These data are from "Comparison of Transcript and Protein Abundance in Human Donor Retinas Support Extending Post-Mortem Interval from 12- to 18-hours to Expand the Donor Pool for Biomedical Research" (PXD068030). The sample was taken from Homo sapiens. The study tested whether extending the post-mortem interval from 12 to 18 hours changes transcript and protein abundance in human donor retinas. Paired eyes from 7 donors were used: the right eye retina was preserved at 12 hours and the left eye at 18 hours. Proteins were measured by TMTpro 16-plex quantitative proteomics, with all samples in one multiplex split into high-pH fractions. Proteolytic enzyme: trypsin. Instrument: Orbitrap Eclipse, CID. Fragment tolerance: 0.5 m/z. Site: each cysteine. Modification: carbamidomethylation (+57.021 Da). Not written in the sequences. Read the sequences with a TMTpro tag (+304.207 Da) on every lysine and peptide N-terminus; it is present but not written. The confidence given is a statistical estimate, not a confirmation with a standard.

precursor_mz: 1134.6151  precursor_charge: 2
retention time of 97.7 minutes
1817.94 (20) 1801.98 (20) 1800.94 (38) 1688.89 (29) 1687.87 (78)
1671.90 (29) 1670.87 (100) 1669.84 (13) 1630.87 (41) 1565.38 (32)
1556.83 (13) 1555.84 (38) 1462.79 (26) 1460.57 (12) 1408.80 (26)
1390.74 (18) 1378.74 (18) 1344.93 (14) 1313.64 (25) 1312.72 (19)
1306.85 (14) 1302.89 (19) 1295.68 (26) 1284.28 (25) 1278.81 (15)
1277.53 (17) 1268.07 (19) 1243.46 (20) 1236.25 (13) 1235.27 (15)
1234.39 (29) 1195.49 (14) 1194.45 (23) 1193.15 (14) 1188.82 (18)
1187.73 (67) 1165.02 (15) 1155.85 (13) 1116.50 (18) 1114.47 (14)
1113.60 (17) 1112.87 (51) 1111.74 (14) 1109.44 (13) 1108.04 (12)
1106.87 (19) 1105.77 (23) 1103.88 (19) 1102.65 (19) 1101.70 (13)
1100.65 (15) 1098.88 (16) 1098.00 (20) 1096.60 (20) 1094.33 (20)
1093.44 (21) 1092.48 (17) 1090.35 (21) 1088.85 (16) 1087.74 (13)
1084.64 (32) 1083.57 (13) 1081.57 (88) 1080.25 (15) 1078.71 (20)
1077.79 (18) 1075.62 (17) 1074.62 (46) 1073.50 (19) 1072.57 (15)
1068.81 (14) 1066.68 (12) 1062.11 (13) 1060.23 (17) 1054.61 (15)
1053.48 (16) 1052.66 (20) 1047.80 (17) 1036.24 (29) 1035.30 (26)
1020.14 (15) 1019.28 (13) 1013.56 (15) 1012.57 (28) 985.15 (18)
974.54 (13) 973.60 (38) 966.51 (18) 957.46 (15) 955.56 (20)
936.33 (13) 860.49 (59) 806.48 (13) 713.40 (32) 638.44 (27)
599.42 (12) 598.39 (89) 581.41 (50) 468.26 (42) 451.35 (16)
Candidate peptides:
1. YLGPACDLTLFDFK [confident, 99%]
Mods: only the fixed ones
Chemical formula: C94[13C]14H164N18[15N]4O28S
Theoretical neutral mass: 2267.2157 Da
Explained intensity: 50%
Cleavages seen: 12 of 13
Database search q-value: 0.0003
Protein: Methyl-CpG-binding domain protein 1 (MBD1, Q9UIS9)
Location: 52-65
Taxon: Homo sapiens
Measured neutral mass: 2267.216 Da
Labelled peaks: {"451.35": "y1", "598.39": "y2", "713.40": "y3", "860.49": "y4", "973.60": "y5", "1074.62": "y6", "1187.73": "y7", "1302.89": "y8", "1462.79": "y9", "1630.87": "y11", "1687.87": "y12", "1800.94": "y13", "468.26": "b1", "581.41": "b2", "638.44": "b3", "806.48": "b5", "966.51": "b6", "1081.57": "b7", "1295.68": "b9", "1408.80": "b10", "1555.84": "b11", "1670.87": "b12", "1817.94": "b13", "955.56": "y5-H2O", "1669.84": "y12-H2O", "1390.74": "b10-H2O", "599.42": "y2 M+1", "974.54": "y5 M+1", "1075.62": "y6 M+1", "1188.82": "y7 M+1", "1556.83": "b11 M+1", "1671.90": "b12 M+1", "1688.89": "y12 M+1", "1801.98": "y13 M+1"}